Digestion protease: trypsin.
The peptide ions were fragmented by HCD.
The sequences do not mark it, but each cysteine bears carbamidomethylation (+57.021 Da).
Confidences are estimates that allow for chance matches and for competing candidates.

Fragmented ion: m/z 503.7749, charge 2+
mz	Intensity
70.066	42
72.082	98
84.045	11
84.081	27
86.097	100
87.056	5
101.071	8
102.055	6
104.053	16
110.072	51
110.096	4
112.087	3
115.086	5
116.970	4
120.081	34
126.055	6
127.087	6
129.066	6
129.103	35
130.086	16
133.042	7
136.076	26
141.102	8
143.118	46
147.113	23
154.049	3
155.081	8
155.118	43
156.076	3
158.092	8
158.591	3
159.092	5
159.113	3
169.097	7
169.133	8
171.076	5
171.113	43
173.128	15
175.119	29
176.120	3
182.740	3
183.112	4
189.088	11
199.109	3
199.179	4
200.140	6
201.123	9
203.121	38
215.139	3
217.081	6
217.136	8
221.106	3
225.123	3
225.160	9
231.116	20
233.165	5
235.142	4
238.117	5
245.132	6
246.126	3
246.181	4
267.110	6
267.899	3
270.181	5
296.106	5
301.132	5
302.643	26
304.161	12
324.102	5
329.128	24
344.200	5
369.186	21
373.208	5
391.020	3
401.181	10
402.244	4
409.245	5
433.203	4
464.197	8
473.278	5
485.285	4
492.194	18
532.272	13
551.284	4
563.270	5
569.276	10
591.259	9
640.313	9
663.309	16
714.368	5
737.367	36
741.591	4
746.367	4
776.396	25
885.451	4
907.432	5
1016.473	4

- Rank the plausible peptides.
  * GLVPACYVK - 99%

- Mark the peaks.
    147.113 y(1)
  246.181 y(2)
  409.245 y(3)
  569.276 y(4)
  640.313 y(5)
  737.367 y(6)
  369.186 y(6)^2
  171.113 b(2)
  270.181 b(3)
  129.103 y(1)-18
  130.086 y(1)-17
  143.118 a(2)
  329.128 int. PAC
  492.194 int. PACY
  591.259 int. PACYV
  70.066 imm(P)
  72.082 imm(V)
  84.081 imm(K-17)
  86.097 imm(L/I)
  133.042 imm(C(cam))
  136.076 imm(Y)

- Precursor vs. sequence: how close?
  The deviation from the calculated m/z of 503.7731 is +3.5 ppm.

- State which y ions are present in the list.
  y1, y2, y3, y4, y5 and y6.

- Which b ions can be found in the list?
  b2 and b3.